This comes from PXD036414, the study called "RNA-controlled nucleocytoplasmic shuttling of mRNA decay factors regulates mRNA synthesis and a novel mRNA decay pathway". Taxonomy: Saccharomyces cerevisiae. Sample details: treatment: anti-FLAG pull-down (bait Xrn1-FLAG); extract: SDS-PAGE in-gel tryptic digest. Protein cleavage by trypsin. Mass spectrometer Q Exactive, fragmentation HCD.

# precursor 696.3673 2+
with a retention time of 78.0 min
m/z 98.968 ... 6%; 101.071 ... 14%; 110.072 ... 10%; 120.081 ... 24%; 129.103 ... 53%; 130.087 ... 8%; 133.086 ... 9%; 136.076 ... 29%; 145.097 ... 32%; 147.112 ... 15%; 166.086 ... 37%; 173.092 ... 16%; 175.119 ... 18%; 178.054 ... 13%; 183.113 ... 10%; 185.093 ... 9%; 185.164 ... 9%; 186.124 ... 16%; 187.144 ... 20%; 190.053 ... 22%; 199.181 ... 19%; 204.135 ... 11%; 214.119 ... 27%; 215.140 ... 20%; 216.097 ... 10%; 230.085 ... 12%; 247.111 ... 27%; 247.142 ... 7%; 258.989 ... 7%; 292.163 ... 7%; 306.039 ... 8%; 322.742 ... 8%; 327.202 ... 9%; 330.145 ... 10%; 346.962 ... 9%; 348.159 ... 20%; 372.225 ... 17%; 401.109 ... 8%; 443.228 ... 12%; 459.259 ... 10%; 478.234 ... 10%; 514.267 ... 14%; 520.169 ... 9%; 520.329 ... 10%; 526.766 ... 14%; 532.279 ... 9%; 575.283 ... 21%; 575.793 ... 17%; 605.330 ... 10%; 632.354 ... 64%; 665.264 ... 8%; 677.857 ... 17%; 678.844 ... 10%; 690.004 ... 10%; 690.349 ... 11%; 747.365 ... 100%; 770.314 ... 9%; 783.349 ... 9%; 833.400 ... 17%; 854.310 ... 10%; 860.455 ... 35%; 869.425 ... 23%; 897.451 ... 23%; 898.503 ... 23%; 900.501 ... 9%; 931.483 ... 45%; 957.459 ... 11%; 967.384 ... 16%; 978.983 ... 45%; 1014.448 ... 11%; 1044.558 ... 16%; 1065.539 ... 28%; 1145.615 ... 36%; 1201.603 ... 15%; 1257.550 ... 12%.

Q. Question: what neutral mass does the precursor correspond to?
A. Computed: 1390.720 Da. Method: (m/z − 1.00728) × 2.

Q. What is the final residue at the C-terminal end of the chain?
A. The residue is arginine (R).

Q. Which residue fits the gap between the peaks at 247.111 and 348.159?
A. That is a gap of 101.048, so it matches threonine (T) (residue mass 101.048).

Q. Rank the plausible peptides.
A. VM(ox)TLALPTSESAR
Reliability: 0.99

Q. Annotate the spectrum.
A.
* 175.119 = y1
* 183.113 = b2-CH4SO
* 247.111 = b2
* 330.145 = b3-H2O
* 348.159 = b3
* 443.228 = b4-H2O
* 514.267 = b5-H2O
* 532.279 = b5
* 747.365 = y7
* 860.455 = y8
* 931.483 = y9
* 1044.558 = y10
* 1145.615 = y11

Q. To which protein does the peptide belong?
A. SED5-binding protein 2 (SFB2, P53953), residues 584 to 596.

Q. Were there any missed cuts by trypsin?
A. No, none.